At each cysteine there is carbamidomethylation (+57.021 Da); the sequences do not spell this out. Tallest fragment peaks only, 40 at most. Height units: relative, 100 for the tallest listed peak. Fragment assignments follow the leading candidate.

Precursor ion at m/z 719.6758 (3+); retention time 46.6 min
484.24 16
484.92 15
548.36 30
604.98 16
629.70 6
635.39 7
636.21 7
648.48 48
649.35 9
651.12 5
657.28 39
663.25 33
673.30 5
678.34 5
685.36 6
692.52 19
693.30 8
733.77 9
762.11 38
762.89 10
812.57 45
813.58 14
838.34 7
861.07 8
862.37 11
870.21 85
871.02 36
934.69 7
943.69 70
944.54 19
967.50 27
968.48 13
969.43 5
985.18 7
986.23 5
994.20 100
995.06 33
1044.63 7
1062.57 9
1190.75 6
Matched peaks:
- 484.24: y9(2+)
- 548.36: y10(2+)
- 604.98: y11(2+)
- 635.39: b6
- 648.48: y12(2+)
- 663.25: y19(3+)
- 673.30: b14(2+)
- 685.36: y5
- 692.52: b7
- 733.77: y14(2+)
- 762.11: y15(2+)
- 812.57: y16(2+)
- 861.07: y17-H2O(2+)
- 862.37: b9
- 870.21: y17(2+) or y8
- 934.69: y18-H2O(2+)
- 943.69: y18(2+)
- 967.50: y9
- 968.48: y9+i
- 985.18: y19-H2O(2+)
- 994.20: y19(2+)
- 1044.63: b11-H2O
- 1062.57: b11
- 1190.75: b12
Potential peptides:
1. GITFDTGGISLKPGAGM(+15.99)DEM(+15.99)K | high
Modifications: oxidation on M17 and oxidation on M20
Monoisotopic mass: 2156.0130 Da
Mass error: -3.4 ppm
Share of listed intensity explained: 74%
Taxon: Pseudomonas putida
Measured neutral mass: 2156.006 Da

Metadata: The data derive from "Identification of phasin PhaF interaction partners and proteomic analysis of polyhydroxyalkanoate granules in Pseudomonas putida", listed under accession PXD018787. The biological material was derived from Pseudomonas putida KT2440. The sample: strain: KT2440; material: PHA granules; medium: M63 nitrogen-limited minimal medium with 15 mM sodium octanoate; time: 24 hours; extract: sucrose gradient granule isolation. Cleavage enzyme: trypsin. Instrument: LTQ Orbitrap Velos (fragmentation by CID). Fragment m/z values are accurate only to about 0.5.